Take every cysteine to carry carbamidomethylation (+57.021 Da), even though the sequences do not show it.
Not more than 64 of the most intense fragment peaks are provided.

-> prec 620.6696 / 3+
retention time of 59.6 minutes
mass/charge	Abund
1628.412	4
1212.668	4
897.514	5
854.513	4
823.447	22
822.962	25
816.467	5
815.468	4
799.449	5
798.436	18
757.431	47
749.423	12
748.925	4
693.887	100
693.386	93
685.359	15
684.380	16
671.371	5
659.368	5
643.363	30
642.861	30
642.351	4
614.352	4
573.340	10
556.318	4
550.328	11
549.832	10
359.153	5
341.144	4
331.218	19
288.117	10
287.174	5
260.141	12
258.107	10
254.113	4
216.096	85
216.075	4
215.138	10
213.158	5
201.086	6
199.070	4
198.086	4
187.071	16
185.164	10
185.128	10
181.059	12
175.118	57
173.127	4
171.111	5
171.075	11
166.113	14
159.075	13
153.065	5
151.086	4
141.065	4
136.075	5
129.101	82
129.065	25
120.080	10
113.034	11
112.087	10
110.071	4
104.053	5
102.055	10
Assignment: TNMKTGEALVIELERR
Chance of being right: 99%
Competing matches: none
PTMs: none
Molecular formula: C78H138N24O26S
Error: -3.5 ppm
Share of listed intensity explained: 72%
Backbone bonds with an ion: 10 of 15
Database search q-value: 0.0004
Species: Streptomyces coelicolor
Residues the ladder does not order: T1-N2, A8-V10, I11-E12, L13-E14
Peak identities: [(693.887, "y12 2+ iso1"), (693.386, "y12 2+"), (216.096, "b2"), (175.118, "y1"), (757.431, "y13 2+"), (642.861, "y11 2+"), (643.363, "y11 2+ iso1"), (822.962, "y14 2+"), (331.218, "y2"), (798.436, "y6-NH3"), (684.380, "y5-H2O"), (187.071, "int GE"), (685.359, "y5-NH3"), (166.113, "y2 2+"), (159.075, "int TG"), (260.141, "int MK"), (258.107, "int GEA"), (112.087, "imm(R-NH3)"), (573.340, "y4"), (102.055, "imm(E)"), (549.832, "y9 2+"), (185.164, "int LV-CO"), (288.117, "int TGE"), (185.128, "int AL"), (201.086, "int EA"), (897.514, "y7-NH3"), (104.053, "imm(M)"), (359.153, "int TGEA"), (213.158, "int LV"), (287.174, "y4 2+"), (198.086, "b2-H2O"), (141.065, "int TG-H2O"), (556.318, "y4-NH3"), (614.352, "y10 2+"), (815.468, "y6"), (199.070, "b2-NH3"), (748.925, "y13-NH3 2+")]

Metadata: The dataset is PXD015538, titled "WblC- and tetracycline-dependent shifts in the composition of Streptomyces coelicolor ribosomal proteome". The sample was prepared from Streptomyces coelicolor A3(2). Sample conditions: strain: A3(2); material: 70S ribosome fraction; genotype: wblC deletion mutant; treatment: tetracycline; dose: 0.25 µg/ml; time: 2 h. Protease for the digest: trypsin. The fragmentation method was HCD, and the measurements were made on Q Exactive.